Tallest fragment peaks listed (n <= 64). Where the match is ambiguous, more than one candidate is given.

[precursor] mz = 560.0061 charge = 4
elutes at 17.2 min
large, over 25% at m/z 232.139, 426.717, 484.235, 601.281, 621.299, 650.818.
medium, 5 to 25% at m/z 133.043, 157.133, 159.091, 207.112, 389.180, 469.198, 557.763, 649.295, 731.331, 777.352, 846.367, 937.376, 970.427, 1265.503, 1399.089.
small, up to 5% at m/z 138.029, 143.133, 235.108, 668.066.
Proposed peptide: SFREEQC[Carbamidomethyl]VSFN[Deamidated]SRVYDGR (99%)
Elemental formula: C94H141N29O33S
Precursor error: -0.6 ppm
Intensity explained: 88%
Protein's organism: Mus musculus
Precursor neutral mass: 2235.995 Da
Residues the ladder does not order: S1-F2, R3-E5, S12-D16, G17-R18
Annotation:
ion	m/z
y2	232.139
y7²⁺	426.717
y8²⁺	484.235
y9²⁺	557.763
y10²⁺	601.281
y11²⁺	650.818
b2	235.108
b5	649.295
b6	777.352
b6²⁺	389.180
b7	937.376
b7²⁺	469.198
a2	207.112
a5	621.299
imm(C(cam))	133.043

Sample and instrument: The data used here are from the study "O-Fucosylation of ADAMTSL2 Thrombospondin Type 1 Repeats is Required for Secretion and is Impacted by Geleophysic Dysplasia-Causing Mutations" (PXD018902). Organism of origin: Mus musculus. Sample conditions: strain: HEK293T (expression host); material: purified recombinant ADAMTSL2-Myc-6xHis protein. The proteins were cleaved with trypsin. Fragmentation was carried out by HCD, with Q Exactive as the instrument.